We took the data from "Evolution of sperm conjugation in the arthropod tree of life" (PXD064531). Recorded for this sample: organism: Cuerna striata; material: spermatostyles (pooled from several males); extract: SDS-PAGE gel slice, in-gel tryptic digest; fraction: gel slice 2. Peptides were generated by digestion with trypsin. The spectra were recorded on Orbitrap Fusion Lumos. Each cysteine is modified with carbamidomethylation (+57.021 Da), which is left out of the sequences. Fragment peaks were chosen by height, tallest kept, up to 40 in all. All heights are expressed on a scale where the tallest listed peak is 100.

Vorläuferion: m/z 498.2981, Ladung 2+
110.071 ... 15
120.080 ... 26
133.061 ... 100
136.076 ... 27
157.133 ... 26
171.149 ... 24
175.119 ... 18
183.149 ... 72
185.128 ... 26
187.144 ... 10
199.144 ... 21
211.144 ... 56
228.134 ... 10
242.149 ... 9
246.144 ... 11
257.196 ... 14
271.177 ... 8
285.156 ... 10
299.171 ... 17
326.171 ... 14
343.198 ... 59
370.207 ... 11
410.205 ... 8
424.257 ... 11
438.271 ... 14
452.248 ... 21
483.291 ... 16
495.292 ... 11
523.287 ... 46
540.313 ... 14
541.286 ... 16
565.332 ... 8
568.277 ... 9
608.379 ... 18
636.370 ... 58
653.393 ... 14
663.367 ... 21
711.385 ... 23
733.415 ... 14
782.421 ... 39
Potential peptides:
#1 ALANLGLPIN	confident, 99%
Modified residues: none | Molecular formula: C45H78N12O13 | Precursor mass error: +0.5 ppm | Share of listed intensity explained: 62% | Termini: one end was not made by the enzyme | Order not shown by the fragments: A1-L2, A3-N4
Annotation: y(1) (133.06) | a(2) (157.13) | int(LP-CO) (183.15) | b(2) (185.13) | int(LP) (211.14) | y(2)-H2O (228.13) | y(2) (246.14) | int(NLG) (285.16) | int(LAN) (299.17) | y(3)-NH3 (326.17) | y(3) (343.20) | b(4) (370.21) | y(4)-H2O (438.27) | b(5) (483.29) | b(6)-NH3 (523.29) | b(6) (540.31) | b(7)-NH3 (636.37) | b(7) (653.39) | b(8)-NH3 (733.42)